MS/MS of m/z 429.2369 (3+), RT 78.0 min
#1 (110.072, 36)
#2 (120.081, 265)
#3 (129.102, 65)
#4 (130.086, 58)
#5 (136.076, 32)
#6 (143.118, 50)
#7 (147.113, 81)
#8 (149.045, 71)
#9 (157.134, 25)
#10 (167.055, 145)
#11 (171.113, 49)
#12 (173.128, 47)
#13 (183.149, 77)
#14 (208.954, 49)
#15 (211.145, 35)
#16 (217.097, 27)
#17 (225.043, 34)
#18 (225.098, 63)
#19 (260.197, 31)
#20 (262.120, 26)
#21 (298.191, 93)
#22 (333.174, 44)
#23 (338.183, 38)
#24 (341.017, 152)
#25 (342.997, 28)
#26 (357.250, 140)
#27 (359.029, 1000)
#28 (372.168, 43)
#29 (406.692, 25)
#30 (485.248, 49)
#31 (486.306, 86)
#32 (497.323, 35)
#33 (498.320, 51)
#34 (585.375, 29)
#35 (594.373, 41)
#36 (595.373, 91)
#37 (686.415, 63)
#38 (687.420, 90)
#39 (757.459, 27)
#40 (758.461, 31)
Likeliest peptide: FSHLPM(+15.99)TVPIK, 0.98
Chemical formula: C60H96N14O15S
Precursor mass error: -0.9 ppm
Share of listed intensity explained: 25%
Neutral mass: 1284.689 Da
Interpreted peaks: 110.072 H immonium | 120.081 F immonium | 129.102 y1-H2O | 130.086 y1-NH3 | 147.113 y1 | 217.097 b2-H2O | 260.197 y2 | 338.183 SHL internal | 357.250 y3 | 372.168 b3 | 406.692 b7-H2O^2+ | 485.248 b4

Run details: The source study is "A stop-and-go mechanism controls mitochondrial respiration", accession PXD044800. The sample was prepared from Saccharomyces cerevisiae. The proteins were cleaved with trypsin. Instrument = Orbitrap Exploris 480.